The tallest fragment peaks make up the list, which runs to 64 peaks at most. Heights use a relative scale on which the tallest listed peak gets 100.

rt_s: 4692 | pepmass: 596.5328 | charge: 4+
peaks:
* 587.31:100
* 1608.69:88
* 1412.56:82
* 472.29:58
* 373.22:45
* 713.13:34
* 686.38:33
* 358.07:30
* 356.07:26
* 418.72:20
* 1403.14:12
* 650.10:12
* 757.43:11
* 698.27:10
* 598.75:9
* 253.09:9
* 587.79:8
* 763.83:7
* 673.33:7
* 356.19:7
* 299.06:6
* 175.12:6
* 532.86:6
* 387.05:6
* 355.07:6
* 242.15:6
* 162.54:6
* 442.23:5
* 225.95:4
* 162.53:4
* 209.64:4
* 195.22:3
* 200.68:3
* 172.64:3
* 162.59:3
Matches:
* DHTNAQFHNMTDLTAVDVPTR 0.90
Molecular formula: C100H155N31O35S
Calculated mass: 2382.1023 Da
Precursor error: -0.1 ppm
Explained intensity: 67%
Measured neutral mass: 2382.102 Da
Fragment annotation: 587.31 -> y5 | 1608.69 -> b14-H2O | 1412.56 -> b12 | 472.29 -> y4 | 373.22 -> y3 | 686.38 -> y6 | 757.43 -> y7 | 698.27 -> b12-NH3++ | 598.75 -> b10++ | 253.09 -> b2 | 356.19 -> y3-NH3 | 175.12 -> y1

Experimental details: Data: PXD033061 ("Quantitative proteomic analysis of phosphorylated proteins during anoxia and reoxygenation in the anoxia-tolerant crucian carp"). Source organism: Carassius carassius. The sample: material: brain; extract: phosphopeptides (TiO2 enrichment). Protease used: trypsin. Measurements were performed with Q Exactive as the instrument.